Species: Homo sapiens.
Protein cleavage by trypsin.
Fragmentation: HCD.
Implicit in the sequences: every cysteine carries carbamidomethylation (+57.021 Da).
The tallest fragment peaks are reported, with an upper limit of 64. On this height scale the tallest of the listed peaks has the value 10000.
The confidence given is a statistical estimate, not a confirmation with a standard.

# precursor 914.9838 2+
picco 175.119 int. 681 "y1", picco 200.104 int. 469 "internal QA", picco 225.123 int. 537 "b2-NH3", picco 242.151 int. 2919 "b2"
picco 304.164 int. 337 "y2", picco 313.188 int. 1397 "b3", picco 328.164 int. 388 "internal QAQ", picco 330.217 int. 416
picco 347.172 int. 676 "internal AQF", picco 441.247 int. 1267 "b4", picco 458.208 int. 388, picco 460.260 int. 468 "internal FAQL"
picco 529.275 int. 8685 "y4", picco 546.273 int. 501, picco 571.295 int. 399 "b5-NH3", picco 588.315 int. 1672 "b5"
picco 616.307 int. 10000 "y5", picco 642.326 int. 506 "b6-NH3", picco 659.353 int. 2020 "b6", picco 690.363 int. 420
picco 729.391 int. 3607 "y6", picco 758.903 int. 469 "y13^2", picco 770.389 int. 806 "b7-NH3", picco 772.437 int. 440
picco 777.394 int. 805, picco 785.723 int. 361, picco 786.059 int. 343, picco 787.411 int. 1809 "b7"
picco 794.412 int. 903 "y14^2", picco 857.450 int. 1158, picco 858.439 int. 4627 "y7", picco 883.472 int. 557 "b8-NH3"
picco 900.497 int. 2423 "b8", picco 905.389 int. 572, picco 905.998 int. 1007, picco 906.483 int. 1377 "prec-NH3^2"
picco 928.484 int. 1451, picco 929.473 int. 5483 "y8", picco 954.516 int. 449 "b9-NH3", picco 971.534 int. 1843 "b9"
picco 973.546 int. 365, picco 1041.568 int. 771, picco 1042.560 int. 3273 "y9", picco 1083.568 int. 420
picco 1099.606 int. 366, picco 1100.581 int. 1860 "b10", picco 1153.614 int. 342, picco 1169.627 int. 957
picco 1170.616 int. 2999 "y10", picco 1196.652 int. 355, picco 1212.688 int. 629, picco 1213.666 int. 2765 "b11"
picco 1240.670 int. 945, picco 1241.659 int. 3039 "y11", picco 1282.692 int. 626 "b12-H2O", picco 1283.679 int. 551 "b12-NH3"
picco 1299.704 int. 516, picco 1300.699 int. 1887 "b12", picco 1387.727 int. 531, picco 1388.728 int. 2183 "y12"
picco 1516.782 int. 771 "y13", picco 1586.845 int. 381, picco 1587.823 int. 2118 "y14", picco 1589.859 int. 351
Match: IQAQFAQLAQ[+0.9840]LSPQER (firm)
Mods: deamidation on Q10 | Elemental formula: C80H129N23O26 | Calculated mass: 1827.9479 Da | Mass error: +2.8 ppm | Explained intensity: 84% | Bond coverage: 13 of 15 | Protein match: Signal transducer and activator of transcription 5A (STAT5A, P42229) | Species: Homo sapiens | Observed mass: 1827.953 Da | Order not fixed by the main ion series: I1-Q2, P13-Q14